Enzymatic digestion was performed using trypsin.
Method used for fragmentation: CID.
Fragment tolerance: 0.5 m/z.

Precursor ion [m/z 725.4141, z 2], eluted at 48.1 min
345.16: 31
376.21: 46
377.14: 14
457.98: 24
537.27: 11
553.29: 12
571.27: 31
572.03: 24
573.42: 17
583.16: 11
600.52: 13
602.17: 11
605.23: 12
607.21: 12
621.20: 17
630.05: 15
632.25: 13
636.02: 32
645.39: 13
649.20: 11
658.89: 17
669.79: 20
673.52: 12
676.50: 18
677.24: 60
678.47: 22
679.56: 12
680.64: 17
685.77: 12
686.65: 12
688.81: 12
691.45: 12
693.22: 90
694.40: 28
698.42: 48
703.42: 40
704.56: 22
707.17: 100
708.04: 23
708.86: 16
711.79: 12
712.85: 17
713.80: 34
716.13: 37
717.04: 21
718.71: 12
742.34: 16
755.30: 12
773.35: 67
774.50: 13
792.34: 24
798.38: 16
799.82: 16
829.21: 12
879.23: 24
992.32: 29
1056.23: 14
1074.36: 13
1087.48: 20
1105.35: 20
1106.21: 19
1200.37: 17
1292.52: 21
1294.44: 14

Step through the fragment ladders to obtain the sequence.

The precursor sits at m/z 725.4141 with charge 2+, so the neutral mass is 1448.814 Da.

From a start of water plus a proton (19.018), the y ions read from the C-terminal end:
y1 376.21: +357.19 = K(+229.16)
y 677.24: +301.03 = a gap that may be D + W (this step gives no order)
y 792.34: +115.10 = D
y 879.23: +86.89 = S
y 992.32: +113.09 = L/I
y 1105.35: +113.03 = L/I
Last y ion to MH+: 344.47 = D with the terminal +229.16

b-ion ladder, read starting at the N-terminus, from a single proton (1.007):
b1 345.16: +344.15 = D with the terminal +229.16
b2 457.98: +112.82 = L/I
b3 571.27: +113.29 = L/I
b5 773.35: +202.08 = a gap that may be A + M, or D + S, or T + T (this step gives no order)
b 1074.36: +301.01 = a gap that may be D + W (this step gives no order)
From the last b ion up to MH+ less water: 357.45 = K(+229.16)

Combined: [TMT6plex]-DLLSD(301.01 Da)K[TMT6plex]. These steps give only the mass of each gap. Any L could be I.

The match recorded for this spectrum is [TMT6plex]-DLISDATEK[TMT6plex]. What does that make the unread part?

301.01: ATE, 301.127 by calculation
Peptide mass: 1448.813 Da (calculated).

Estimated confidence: 0.99
Assignments: b5 at 773.35, y4 at 677.24, y1 at 376.21, prec-H2O++ at 716.13, b1 at 345.16, b3 at 571.27, y7 at 992.32, y6 at 879.23, b2 at 457.98, y5 at 792.34, y8 at 1105.35, y8-H2O at 1087.48, y1 13C at 377.14, b5 13C at 774.50, b8 at 1074.36, b3-H2O or y8++ at 553.29, b5-H2O at 755.30